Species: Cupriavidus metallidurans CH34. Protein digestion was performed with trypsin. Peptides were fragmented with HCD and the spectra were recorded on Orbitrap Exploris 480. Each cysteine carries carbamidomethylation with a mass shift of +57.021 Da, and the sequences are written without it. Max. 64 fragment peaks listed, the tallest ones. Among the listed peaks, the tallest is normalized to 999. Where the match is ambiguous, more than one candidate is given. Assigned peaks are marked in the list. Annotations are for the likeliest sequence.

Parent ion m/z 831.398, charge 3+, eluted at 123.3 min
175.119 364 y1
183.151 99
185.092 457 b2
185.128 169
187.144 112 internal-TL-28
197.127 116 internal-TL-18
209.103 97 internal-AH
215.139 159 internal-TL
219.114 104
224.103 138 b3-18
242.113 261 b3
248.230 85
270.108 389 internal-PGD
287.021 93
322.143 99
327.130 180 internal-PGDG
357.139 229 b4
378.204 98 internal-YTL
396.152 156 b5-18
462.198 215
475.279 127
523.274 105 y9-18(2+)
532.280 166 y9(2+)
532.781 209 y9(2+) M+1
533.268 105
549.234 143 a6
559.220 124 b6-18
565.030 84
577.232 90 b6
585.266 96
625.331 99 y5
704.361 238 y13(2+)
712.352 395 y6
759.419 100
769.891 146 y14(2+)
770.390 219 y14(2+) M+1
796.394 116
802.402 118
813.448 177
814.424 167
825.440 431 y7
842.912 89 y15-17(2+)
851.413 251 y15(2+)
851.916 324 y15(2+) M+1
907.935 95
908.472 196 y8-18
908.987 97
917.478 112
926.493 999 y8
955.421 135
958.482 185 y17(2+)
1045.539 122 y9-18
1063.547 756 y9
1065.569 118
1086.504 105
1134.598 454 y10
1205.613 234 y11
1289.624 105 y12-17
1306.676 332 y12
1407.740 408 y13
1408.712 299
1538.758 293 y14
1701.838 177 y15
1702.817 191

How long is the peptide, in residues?
The peptide has 23 residues.

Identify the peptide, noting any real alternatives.
SPGDGYTLYMTTAAHTISSSLYR (0.99)

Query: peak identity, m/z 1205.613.
m/z 1205.613 = y11; the last 11 residues (AAHTISSSLYR), charge 1+.

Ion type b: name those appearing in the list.
b2, b3, b4 and b6.

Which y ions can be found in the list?
y1, y5, y6, y7, y8, y9, y10, y11, y12, y13, y14, y15 and y17.